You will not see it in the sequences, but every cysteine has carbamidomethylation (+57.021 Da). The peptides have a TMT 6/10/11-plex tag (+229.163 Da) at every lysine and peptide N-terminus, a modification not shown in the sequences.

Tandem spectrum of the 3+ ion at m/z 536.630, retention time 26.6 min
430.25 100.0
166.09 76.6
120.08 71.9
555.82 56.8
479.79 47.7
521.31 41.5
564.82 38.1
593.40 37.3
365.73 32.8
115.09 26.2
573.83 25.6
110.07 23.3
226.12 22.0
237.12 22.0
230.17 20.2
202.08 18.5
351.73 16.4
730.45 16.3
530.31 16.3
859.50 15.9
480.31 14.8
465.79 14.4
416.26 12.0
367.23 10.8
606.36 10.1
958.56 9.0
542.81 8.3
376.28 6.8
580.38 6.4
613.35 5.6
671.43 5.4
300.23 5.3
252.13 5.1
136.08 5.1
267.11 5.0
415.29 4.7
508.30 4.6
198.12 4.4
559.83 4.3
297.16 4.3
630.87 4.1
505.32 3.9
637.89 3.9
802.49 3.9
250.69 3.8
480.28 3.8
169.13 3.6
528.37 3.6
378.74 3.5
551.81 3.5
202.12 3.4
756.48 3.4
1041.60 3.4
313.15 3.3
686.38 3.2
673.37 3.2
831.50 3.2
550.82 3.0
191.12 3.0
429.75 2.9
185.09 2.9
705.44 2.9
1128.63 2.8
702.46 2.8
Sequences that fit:
#1 HLIHEVTSPQAF (near certain)
Modifications: only the fixed ones | Calculated monoisotopic mass: 1606.8670 Da | Matched intensity: 72% | Bonds covered: 10 of 11 | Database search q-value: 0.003 | Precursor neutral mass: 1606.868 Da | Specificity: one end was not made by the enzyme | Residues the ladder does not order: P9-Q10
What each peak is:
b5++	430.25
y1+	166.09
immonium F	120.08
b6++	479.79
b7-H2O++	521.31
b8-H2O++	564.82
b3+	593.40
b4++	365.73
b8++	573.83
immonium H	110.07
PQ internal	226.12
y2+	237.12
tag ion	230.17
b4+	730.45
b7++	530.31
b5+	859.50
b2+	480.31
b1+	367.23
b6+	958.56
b9-H2O++	613.35
HE internal	267.11
PQ-CO internal	198.12
PQA internal	297.16
b7-H2O+	1041.60
SPQ internal	313.15
b10++	686.38
a5+	831.50
SP internal	185.09
b8-H2O+	1128.63
a4+	702.46

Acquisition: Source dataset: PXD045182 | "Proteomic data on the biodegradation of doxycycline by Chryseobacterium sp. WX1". Biological source: Chryseobacterium sp. P567. Experimental condition: strain: WX1; material: cells; time: 24 h; medium: doxycycline degradation medium. Peptides were generated by digestion with trypsin. Data were collected with HCD fragmentation on Orbitrap Exploris 480.